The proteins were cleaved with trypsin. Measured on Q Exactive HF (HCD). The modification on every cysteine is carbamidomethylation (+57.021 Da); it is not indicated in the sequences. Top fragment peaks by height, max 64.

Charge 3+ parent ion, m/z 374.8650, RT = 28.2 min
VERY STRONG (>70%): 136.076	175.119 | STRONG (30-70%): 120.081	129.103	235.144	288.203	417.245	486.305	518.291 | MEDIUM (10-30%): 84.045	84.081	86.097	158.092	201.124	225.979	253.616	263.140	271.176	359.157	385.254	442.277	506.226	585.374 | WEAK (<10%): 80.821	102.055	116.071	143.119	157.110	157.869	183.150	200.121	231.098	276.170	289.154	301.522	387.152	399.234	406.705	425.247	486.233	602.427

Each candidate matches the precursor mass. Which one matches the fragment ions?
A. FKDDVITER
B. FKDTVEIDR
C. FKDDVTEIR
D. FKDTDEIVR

Answer: C, FKDDVTEIR. Matched b and y ion counts: 5 for A, 2 for B, 7 for C and 2 for D.

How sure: 0.99
Fragment matches:
84.045 imm. E-H2O
84.081 imm. K-NH3
86.097 imm. L/I
102.055 imm. E
120.081 imm. F
157.110 y(1)-H2O
158.092 y(1)-NH3
175.119 y(1)
200.121 y(3)-H2O++
201.124 int. VT
231.098 int. TE
253.616 b(4)++
271.176 y(2)-NH3
276.170 b(2)
288.203 y(2)
359.157 int. KDD
399.234 y(3)-H2O
417.245 y(3)
506.226 b(4)
518.291 y(4)